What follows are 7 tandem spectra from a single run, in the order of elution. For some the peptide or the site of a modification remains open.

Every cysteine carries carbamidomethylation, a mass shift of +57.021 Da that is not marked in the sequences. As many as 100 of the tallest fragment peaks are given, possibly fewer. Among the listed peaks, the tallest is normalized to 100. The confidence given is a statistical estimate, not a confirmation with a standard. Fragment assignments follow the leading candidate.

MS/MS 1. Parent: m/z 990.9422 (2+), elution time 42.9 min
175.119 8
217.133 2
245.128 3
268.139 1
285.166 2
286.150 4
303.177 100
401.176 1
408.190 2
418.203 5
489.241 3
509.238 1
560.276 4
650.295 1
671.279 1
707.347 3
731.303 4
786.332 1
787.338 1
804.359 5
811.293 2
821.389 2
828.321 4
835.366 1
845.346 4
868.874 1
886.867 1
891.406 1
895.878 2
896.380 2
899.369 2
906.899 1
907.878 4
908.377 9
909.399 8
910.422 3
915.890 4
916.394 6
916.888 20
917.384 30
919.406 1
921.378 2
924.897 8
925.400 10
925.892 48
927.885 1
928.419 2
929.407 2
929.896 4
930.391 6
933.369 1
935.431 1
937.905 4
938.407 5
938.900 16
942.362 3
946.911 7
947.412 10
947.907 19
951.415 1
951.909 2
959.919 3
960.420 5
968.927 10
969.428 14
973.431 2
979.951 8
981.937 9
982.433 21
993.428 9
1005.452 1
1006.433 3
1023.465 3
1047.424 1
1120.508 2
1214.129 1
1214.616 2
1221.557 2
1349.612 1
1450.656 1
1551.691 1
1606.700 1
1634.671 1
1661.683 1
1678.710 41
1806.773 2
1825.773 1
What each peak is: -
Assignment: unassigned

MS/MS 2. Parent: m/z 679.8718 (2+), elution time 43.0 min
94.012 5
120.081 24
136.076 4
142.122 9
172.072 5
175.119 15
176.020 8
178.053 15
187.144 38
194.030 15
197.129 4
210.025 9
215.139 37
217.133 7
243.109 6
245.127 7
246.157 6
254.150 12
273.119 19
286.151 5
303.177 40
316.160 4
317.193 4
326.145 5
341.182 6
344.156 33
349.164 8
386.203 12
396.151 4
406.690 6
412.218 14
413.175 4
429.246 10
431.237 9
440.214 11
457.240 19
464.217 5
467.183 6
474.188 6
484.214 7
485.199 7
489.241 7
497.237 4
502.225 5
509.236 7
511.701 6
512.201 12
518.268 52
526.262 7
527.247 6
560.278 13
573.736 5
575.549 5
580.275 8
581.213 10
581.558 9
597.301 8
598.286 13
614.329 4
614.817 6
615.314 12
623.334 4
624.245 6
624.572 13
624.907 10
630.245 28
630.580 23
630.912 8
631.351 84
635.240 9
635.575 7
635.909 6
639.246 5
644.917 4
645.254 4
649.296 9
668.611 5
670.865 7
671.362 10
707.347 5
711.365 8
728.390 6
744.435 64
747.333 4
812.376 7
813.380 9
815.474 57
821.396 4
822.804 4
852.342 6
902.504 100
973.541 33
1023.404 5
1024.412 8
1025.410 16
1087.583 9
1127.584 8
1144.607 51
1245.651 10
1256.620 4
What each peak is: -
Assignment: unidentified

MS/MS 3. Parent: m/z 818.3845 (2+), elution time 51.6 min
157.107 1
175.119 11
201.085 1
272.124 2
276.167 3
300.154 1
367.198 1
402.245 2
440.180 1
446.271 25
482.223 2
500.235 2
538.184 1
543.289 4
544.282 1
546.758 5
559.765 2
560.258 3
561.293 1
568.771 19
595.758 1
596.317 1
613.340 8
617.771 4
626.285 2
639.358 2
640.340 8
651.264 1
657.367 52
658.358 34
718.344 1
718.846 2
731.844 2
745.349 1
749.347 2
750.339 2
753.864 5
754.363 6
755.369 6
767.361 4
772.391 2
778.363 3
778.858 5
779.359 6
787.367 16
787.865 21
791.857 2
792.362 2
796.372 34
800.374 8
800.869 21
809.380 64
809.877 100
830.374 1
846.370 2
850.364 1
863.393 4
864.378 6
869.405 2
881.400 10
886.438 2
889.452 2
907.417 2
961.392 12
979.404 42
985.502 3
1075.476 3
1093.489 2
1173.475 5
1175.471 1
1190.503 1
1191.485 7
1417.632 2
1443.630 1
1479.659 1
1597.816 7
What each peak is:
175.12 y1
276.17 y2
446.27 y4
657.37 y6
772.39 y7
886.44 y8
985.50 y9
626.29 y11++
718.34 y13++
753.86 y14++
201.09 b2
272.12 b3
538.18 b5
651.26 b6
750.34 b7
864.38 b8
979.40 b9
1190.50 b11
157.11 y1-H2O
543.29 y5-NH3
639.36 y6-H2O
640.34 y6-NH3
755.37 y7-NH3
869.41 y8-NH3
617.77 y11-NH3++
745.35 y14-NH3++
367.20 b4-H2O
846.37 b8-H2O
961.39 b9-H2O
1173.48 b11-NH3
1443.63 b14-H2O
809.38 prec-H2O++
809.88 prec-NH3++
718.85 y13++ isotope
754.36 y14++ isotope
Assignment: EAALDIVNDPNGITR plus a calcium ion in place of two protons (+37.947 Da), site not determined
Assignment confidence: good
Protein match: C-phycocyanin beta subunit (cpcB, Q54714)

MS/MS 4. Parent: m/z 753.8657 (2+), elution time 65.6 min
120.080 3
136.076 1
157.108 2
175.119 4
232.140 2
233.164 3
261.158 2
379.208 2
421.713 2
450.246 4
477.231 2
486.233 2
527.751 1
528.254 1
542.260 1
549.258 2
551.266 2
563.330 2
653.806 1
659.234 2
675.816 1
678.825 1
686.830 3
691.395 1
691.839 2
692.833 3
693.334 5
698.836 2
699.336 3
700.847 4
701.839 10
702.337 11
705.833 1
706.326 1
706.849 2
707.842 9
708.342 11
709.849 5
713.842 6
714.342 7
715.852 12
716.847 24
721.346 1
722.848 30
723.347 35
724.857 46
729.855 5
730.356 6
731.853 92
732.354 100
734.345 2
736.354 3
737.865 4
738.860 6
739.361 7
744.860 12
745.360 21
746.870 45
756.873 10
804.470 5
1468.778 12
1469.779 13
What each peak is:
175.12 y1
232.14 y2
379.21 y3
450.25 y4
563.33 y5
691.40 y6
804.47 y7
486.23 y8++
261.16 b2
157.11 y1-H2O
477.23 y8-H2O++
527.75 y9-H2O++
233.16 a2
744.86 prec-H2O++
745.36 prec-NH3++
120.08 imm F
528.25 y9-H2O++ isotope
Assignment: FLSSTELQIAFGR + a calcium ion in place of two protons (+37.947 Da) (site open)
Assignment confidence: tentative

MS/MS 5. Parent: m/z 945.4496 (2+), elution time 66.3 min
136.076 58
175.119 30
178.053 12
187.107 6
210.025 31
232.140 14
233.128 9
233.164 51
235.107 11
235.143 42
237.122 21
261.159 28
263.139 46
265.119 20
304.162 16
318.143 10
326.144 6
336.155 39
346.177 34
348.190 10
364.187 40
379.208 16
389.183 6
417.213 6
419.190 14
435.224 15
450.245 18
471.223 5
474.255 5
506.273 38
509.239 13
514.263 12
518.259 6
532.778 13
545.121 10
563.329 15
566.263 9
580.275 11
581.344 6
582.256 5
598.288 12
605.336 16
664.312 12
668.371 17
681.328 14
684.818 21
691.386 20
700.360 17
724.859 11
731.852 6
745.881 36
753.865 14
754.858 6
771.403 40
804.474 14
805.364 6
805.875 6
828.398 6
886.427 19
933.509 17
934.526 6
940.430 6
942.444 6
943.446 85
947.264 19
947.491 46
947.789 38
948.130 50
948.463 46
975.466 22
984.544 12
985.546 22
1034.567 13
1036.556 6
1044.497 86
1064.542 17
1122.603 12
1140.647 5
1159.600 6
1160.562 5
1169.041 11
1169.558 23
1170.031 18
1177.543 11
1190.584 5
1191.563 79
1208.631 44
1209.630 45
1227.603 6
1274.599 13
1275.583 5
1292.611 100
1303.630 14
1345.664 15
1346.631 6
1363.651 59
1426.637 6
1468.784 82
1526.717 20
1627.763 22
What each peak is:
175.12 y1
514.26 y4
700.36 y6
771.40 y7
886.43 y8
943.45 y9
1044.50 y10
1191.56 y11
1292.61 y12
1363.65 y13
1526.72 y14
1627.76 y15
263.14 b2
364.19 b3
598.29 b5
1274.60 y12-H2O
1275.58 y12-NH3
1346.63 y13-NH3
754.86 y14-H2O++
805.88 y15-NH3++
346.18 b3-H2O
509.24 b4-H2O
580.28 b5-H2O
681.33 b6-H2O
828.40 b7-H2O
235.14 a2
187.11 internal SV
235.11 internal YA
237.12 internal TY-CO
265.12 internal TY
318.14 internal TYA-H2O
336.16 internal TYA
435.22 internal VTYA
136.08 imm Y
Assignment: YVTYATFTGDASVLED[-18.0106]R
Assignment confidence: tentative
Could also be: YVTYATFTGDAS[-18.0106]VLEDR - speculative; YVTYATFTGDASVLE[-18.0106]DR - speculative

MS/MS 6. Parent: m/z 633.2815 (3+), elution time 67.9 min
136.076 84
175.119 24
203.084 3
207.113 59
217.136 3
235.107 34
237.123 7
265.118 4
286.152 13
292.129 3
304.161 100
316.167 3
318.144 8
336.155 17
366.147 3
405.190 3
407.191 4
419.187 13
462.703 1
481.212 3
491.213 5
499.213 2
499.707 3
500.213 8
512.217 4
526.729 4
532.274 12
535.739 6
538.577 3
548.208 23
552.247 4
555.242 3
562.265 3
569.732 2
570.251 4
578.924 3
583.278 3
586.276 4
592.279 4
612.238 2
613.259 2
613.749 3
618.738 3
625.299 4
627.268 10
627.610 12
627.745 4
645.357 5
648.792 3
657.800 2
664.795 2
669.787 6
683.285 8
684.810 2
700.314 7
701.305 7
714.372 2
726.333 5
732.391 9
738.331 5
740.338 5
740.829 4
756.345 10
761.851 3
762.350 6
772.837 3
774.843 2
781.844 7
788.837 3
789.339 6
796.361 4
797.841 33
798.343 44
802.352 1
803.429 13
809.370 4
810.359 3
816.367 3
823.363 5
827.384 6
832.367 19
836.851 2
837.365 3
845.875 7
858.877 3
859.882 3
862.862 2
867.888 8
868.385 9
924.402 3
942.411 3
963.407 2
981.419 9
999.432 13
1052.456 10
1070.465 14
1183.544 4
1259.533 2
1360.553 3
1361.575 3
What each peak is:
175.12 y1
304.16 y2
419.19 y3
532.27 y4
645.36 y5
732.39 y6
803.43 y7
664.80 y12++
700.31 y13++
781.84 y14++
832.37 y15++
867.89 y16++
578.92 y16+++
235.11 b2
336.16 b3
499.21 b4
570.25 b5
286.15 y2-H2O
714.37 y6-H2O
772.84 y14-H2O++
823.36 y15-H2O++
858.88 y16-H2O++
318.14 b3-H2O
481.21 b4-H2O
552.25 b5-H2O
683.29 b6-H2O
796.36 b7-H2O
207.11 a2
627.61 prec-NH3+++
203.08 internal AM
237.12 internal TY-CO
265.12 internal TY
316.17 internal AML
366.15 internal YAM
407.19 internal ATYA
136.08 imm Y
868.39 y16++ isotope
Assignment: YATYAMLAGDASILDER with a calcium ion in place of two protons (+37.947 Da); the site is not settled
Assignment confidence: good
Protein match: Allophycocyanin beta chain (apcB, Q01952)

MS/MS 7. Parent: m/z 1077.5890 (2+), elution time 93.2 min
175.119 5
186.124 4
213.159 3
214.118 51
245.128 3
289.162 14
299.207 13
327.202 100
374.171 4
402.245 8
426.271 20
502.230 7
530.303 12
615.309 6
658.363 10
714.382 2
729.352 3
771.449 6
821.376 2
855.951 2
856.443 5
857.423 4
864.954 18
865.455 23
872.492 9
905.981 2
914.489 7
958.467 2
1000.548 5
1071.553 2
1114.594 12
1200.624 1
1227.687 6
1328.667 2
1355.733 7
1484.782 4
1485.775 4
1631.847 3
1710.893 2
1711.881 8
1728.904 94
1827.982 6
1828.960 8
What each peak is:
175.12 y1
289.16 y2
402.25 y3
530.30 y4
658.36 y5
771.45 y6
872.49 y7
1000.55 y8
1114.59 y9
1227.69 y10
1355.73 y11
1484.78 y12
1631.85 y13
1728.90 y14
864.95 y14++
1827.98 y15
914.49 y15++
214.12 b2
327.20 b3
426.27 b4
1710.89 y14-H2O
1711.88 y14-NH3
855.95 y14-H2O++
856.44 y14-NH3++
905.98 y15-NH3++
186.12 a2
299.21 a3
213.16 internal VI
245.13 internal PF
374.17 internal PFE
502.23 internal PFEQ
615.31 internal PFEQL
729.35 internal PFEQLN
865.46 y14++ isotope
1485.78 y12 isotope
Assignment: [+43.0058]-AVIVPFEQLNQTLQQINR
Assignment confidence: good
Modifications: carbamylation on the N-terminus
Theoretical neutral mass: 2153.1593 Da
Backbone bonds with an ion: 16 of 17
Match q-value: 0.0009
Protein match: Phycobilisome 32.1 kDa linker polypeptide, phycocyanin-associated, rod 1 (cpcC1, P73203)

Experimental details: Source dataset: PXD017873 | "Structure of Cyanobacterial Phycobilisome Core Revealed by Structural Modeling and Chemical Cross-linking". organism=Synechocystis sp. PCC 6803 substr. GT-S. The study aims to model the structure of the cyanobacterial phycobilisome core and its coupling to the photosystems. Isolated phycobilisome core preparations were cross-linked with an isotope-coded cross-linker, and the cross-links were identified by mass spectrometry. The cross-link restraints were combined with homology modeling. The sample: treatment: BS3 chemical cross-linking. The proteins were cleaved with trypsin. The measurements were made on Q Exactive HF.